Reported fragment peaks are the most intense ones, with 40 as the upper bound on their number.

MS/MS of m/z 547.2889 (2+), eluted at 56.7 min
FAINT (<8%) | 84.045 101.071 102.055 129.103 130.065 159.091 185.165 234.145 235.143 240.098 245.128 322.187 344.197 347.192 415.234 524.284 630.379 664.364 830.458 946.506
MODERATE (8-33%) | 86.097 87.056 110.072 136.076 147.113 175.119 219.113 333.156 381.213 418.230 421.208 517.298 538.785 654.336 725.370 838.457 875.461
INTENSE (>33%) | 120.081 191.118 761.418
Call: FANPFVAAEK
How sure: 0.99
Modified residues: none
Formula: C52H76N12O14
Calculated monoisotopic mass: 1092.5604 Da
Bonds covered: 8 of 9
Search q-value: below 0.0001
Species: Paracoccus denitrificans
Measured neutral mass: 1092.563 Da
Fragment ions: 84.045: E-18 immonium, 87.056: N immonium, 102.055: E immonium, 120.081: F immonium, 129.103: y1-18, 147.113: y1, 191.118: a2, 219.113: b2, 245.128: internal PF, 333.156: b3, 344.197: internal PFV, 347.192: y3, 381.213: y7^2, 415.234: internal PFVA, 418.230: y4, 517.298: y5, 664.364: y6, 761.418: y7, 875.461: y8, 946.506: y9

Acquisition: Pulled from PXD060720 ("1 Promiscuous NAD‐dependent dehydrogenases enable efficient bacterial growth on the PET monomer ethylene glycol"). Sample: Paracoccus denitrificans SD1. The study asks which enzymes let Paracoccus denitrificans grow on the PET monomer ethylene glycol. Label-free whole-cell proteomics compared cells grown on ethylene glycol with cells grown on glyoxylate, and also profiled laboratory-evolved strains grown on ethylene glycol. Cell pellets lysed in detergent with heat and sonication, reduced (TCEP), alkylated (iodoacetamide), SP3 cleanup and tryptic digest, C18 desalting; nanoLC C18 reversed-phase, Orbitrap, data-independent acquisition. Recorded for this sample: material: cells. Digested with trypsin. Data were collected with HCD fragmentation on Orbitrap Exploris 480.